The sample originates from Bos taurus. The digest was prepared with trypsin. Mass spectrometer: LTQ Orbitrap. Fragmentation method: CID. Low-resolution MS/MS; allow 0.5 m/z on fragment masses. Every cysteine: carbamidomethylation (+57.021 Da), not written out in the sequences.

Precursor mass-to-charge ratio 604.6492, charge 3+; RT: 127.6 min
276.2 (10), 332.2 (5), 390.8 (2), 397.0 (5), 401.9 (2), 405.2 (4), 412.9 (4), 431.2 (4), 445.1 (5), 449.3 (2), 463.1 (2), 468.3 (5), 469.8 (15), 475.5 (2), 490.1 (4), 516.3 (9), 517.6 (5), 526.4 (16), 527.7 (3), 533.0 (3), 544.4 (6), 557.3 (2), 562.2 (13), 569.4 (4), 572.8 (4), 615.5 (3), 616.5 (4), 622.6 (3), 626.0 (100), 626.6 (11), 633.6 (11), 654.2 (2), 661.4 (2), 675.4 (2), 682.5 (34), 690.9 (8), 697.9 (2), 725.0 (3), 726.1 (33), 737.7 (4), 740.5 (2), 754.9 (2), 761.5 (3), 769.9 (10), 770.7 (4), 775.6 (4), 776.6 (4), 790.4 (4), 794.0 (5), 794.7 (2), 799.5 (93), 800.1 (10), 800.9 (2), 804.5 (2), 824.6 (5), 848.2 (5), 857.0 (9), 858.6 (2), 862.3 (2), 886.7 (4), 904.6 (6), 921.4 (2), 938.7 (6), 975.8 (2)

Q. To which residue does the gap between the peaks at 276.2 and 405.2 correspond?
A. The gap is 129.0, which matches glutamate (E), residue mass 129.0.

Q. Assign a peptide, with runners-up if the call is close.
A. VDFSLAGALNSGFKETR (secure)

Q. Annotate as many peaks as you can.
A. y2 (276.2); y3 (405.2); b4 (449.3); y8 2+ (469.8); y4-NH3 (516.3); y9 2+ (526.4); b5-H2O (544.4); y10 2+ (562.2); b6-H2O (615.5); y12 2+ (626.0); b6 (633.6); y13 2+ (682.5); y14 2+ (726.1); b8 (761.5); y15 2+ (799.5); y7 (824.6); y16 2+ (857.0); y8 (938.7)

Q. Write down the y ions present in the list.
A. y2, y3, y7, y8, y9, y10, y12, y13, y14, y15 and y16.

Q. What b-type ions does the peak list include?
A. b4, b6 and b8.

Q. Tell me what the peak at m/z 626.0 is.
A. mz=626.0; ion=y12 2+; description=the last 12 residues (AGALNSGFKETR), charge 2+